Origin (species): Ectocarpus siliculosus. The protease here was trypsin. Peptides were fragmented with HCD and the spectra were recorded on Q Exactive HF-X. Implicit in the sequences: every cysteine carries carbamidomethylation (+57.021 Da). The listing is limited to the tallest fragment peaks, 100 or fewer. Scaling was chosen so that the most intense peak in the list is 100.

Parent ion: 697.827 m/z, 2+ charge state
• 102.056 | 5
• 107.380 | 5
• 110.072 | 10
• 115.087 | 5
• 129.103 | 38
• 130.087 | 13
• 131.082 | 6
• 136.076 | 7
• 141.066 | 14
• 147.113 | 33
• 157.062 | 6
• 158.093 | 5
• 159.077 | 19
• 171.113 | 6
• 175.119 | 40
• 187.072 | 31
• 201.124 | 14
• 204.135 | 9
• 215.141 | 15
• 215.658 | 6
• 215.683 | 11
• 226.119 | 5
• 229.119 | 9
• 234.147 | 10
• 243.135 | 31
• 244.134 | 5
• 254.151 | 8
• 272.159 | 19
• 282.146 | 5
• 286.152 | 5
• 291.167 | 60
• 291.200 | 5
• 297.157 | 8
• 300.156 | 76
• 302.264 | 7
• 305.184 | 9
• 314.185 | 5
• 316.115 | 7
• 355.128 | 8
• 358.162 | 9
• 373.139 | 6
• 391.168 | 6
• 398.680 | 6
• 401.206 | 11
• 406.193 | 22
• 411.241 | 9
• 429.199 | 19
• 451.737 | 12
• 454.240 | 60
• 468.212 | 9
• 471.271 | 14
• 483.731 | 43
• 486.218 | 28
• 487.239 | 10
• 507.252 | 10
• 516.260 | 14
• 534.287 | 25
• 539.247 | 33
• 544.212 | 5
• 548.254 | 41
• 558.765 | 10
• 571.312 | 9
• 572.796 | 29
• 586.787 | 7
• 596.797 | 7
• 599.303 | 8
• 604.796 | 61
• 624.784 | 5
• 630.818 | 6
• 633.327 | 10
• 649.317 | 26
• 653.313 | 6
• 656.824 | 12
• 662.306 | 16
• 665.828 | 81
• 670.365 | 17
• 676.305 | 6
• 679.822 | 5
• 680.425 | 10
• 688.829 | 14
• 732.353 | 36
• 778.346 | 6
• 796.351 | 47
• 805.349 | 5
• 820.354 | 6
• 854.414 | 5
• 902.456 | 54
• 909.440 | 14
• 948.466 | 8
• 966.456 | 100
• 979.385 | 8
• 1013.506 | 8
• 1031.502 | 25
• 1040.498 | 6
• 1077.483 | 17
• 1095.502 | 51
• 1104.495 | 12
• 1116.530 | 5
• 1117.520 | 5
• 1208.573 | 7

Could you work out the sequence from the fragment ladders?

The 2+ precursor ion, m/z 697.827, has neutral mass 1393.639 Da.

y series, C-terminal residue first, counted from water plus a proton (19.018):
y1 147.113: +128.095 = K
y2 234.147: +87.034 = S
y3 291.167: +57.020 = G
y4 406.193: +115.026 = D
y5 534.287: +128.094 = K
y6 649.317: +115.030 = D
y7 796.351: +147.034 = M(+15.99)
y8 909.440: +113.089 = L/I
y9 966.456: +57.016 = G
y10 1095.502: +129.046 = E
y11 1208.573: +113.071 = L/I
End of the y ladder to MH+: 186.07 = perhaps W, or A + D, or E + G (order unknown)

b series from the N-terminal end, starting value H+ (1.007):
b? 187.072: +186.065 = perhaps W, or A + D, or E + G (order unknown)
b? 300.156: +113.084 = L/I
b? 429.199: +129.043 = E
b? 486.218: +57.019 = G
b? 599.303: +113.085 = L/I
b? 1104.495: +505.192 = a gap (residues unknown)
Last b -> MH+ - H2O (whole peptide): 272.14 = a gap (residues unknown)

Reading, N- to C-terminus: <gap 186.065>LEGLM[Oxidation]DKDGSK (unresolved stretches are given as masses). Mass does not tell L from I, so L stands for either.

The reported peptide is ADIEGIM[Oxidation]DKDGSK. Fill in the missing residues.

Gap 186.065 -> AD (186.064)
Total: 1393.640 Da calculated, 1393.639 Da from the precursor.

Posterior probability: 99%
Fragment assignments: 966.456 y9 | 665.828 p-CH4SO^2 | 300.156 b3 | 604.796 y11^2 | 291.167 y3 | 902.456 y9-CH4SO | 1095.502 y10 | 796.351 y7 | 483.731 y9^2 | 548.254 y10^2 | 129.103 y1-H2O | 732.353 y7-CH4SO | 539.247 y10-H2O^2 | 147.113 y1 | 243.135 int(IE) | 187.072 b2 | 572.796 y11-CH4SO^2 | 486.218 b5 | 649.317 y6 | 534.287 y5 | 1031.502 y10-CH4SO | 406.193 y4 | 429.199 b4 | 159.077 a2 | 272.159 a3 | 1077.483 y10-H2O | 662.306 y12^2 | 215.141 int(IE-CO) | 909.440 y8 | 201.124 int(DI-CO) | 688.829 p-H2O^2 | 130.087 y1-NH3 | 1104.495 b10 | 401.206 a4 | 234.147 y2 | 468.212 b5-H2O | 571.312 a6 | 229.119 int(DI) | 358.162 int(DIE) | 599.303 b6 | 1208.573 y11 | 391.168 int(M[Oxidation]DK) | 1040.498 b10-CH4SO | 398.680 y7^2 | 171.113 int(GI) | 778.346 y7-H2O | 282.146 b3-H2O | 102.056 E immonium